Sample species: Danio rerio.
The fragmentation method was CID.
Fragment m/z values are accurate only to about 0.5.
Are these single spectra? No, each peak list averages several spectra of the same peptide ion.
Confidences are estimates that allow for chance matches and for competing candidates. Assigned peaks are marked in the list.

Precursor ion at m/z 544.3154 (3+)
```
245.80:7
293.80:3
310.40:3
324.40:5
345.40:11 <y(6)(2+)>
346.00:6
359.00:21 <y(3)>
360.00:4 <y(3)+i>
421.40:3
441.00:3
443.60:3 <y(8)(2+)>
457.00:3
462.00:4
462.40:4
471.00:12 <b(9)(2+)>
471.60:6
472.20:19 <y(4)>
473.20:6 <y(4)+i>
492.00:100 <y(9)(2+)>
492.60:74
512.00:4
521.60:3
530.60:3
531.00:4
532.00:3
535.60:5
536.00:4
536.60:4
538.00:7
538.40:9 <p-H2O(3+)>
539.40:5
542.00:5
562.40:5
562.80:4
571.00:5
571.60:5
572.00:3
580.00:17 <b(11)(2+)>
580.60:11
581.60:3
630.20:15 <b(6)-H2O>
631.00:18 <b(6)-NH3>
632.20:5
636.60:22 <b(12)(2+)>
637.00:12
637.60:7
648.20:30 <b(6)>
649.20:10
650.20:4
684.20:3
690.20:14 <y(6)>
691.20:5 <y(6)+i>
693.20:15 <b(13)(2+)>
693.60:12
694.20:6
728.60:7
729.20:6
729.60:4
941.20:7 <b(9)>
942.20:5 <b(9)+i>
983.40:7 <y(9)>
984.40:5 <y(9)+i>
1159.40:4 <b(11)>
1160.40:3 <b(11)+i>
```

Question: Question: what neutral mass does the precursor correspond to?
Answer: 1629.924 Da; that is (m/z − 1.00728) times 3.

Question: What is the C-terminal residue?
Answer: It is arginine (R).

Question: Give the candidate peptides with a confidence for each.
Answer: YLGNTVPPVFAIIAR
Estimated probability: 99%

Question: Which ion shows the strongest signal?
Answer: That peak, m/z 492.00, is y(9)(2+): the last 9 residues (PPVFAIIAR), charge 2+.

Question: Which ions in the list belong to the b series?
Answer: b6, b9, b11, b12 and b13.

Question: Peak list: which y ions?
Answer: y3, y4, y6, y8 and y9.